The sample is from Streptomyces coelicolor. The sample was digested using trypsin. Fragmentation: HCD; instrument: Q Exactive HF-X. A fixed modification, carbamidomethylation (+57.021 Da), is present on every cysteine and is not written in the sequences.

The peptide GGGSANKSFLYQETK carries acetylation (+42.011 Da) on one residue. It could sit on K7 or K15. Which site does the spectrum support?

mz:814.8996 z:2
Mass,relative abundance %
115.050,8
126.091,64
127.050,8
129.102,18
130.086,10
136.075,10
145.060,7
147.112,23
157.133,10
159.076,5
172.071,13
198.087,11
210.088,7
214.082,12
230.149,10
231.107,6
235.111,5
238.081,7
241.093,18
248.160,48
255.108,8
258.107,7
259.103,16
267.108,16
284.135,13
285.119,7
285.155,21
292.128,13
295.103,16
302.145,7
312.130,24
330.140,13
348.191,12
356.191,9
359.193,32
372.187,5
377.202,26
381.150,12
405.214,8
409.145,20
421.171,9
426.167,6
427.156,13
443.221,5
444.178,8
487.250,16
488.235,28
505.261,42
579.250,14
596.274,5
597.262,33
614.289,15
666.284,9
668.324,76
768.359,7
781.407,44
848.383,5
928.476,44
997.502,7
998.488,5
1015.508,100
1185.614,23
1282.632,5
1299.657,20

K7, not K15, is consistent with y2+ at 248.160, y5+ at 668.324 and y8+ at 1015.508. The location is K7: GGGSANK(ac)SFLYQETK.

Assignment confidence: very high, 99%
Peak labels:
| m/z | ion |
|---|---|
| 115.050 | b2+ |
| 126.091 | immonium K(ac)-NH3 |
| 127.050 | GS-H2O internal |
| 129.102 | y1-H2O+ |
| 130.086 | y1-NH3+ |
| 136.075 | immonium Y |
| 145.060 | GS internal |
| 147.112 | y1+ |
| 159.076 | SA internal |
| 172.071 | b3+ |
| 230.149 | y2-H2O+ |
| 231.107 | a4+ |
| 241.093 | b4-H2O+ |
| 248.160 | y2+ |
| 258.107 | QE internal |
| 259.103 | b4+ |
| 285.155 | NK(ac) internal |
| 292.128 | YQ internal |
| 302.145 | a5+ |
| 312.130 | b5-H2O+ |
| 330.140 | b5+ |
| 348.191 | SFL internal |
| 356.191 | ANK(ac) internal |
| 359.193 | y3-H2O+ |
| 372.187 | NK(ac)S internal |
| 377.202 | y3+ |
| 405.214 | K(ac)SF internal |
| 421.171 | YQE internal |
| 427.156 | b6-NH3+ |
| 443.221 | SANK(ac) internal |
| 444.178 | b6+ |
| 487.250 | y4-H2O+ |
| 488.235 | y4-NH3+ |
| 505.261 | y4+ |
| 596.274 | b7-H2O+ |
| 597.262 | b7-NH3+ |
| 614.289 | b7+ |
| 668.324 | y5+ |
| 781.407 | y6+ |
| 848.383 | b9+ |
| 928.476 | y7+ |
| 997.502 | y8-H2O+ |
| 998.488 | y8-NH3+ |
| 1015.508 | y8+ |
| 1185.614 | y9+ |
| 1282.632 | y10-NH3+ |
| 1299.657 | y10+ |